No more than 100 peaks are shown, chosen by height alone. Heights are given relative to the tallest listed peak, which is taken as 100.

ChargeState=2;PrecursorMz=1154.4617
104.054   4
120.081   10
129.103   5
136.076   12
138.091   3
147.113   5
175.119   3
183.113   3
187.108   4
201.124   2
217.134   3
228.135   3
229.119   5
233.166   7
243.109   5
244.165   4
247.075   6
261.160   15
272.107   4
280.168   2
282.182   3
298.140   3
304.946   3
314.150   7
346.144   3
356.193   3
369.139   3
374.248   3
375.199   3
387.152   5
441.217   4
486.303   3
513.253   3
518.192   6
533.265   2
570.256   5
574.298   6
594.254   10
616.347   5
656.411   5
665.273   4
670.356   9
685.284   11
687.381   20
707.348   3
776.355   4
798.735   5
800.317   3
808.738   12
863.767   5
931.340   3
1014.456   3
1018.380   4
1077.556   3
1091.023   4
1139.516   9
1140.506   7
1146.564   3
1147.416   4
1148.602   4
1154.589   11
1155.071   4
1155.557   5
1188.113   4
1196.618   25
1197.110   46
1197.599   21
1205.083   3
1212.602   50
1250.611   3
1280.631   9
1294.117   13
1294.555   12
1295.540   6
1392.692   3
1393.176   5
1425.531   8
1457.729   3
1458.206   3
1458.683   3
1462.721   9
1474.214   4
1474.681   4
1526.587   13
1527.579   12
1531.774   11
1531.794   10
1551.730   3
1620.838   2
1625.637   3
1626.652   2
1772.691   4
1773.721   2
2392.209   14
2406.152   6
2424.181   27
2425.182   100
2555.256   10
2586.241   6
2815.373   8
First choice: ETSSMFVTMFESMDN(deam)EYMK 90%
Modifications: deamidation on N15; Monoisotopic mass: 2306.9091 Da; Precursor mass error: -0.1 ppm; Matched intensity: 16%; Order taken from the database: E1-M5, M9-F10, Y17-M18
Matched peaks: y12 (1526.587) | Imm-Y (136.076) | y12 iso1 (1527.579) | y5 (685.284) | Imm-F (120.081) | y11 (1425.531) | b5-H2O (518.192) | y1-H2O (129.103) | y4 (570.256) | b4-H2O (387.152) | y1 (147.113) | y9 (1147.416) | y3 (441.217) | y8 (1018.380) | y14 (1772.691) | b6-H2O (665.273) | Imm-M (104.054) | y7 (931.340) | y6 (800.317) | y13 (1625.637) | y13 iso1 (1626.652)

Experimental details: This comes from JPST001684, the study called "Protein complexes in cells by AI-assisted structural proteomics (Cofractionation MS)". The material is from Bacillus subtilis subsp. subtilis str. 168. Experimental condition: strain: 168. Digestion: trypsin. Data acquired on Q Exactive.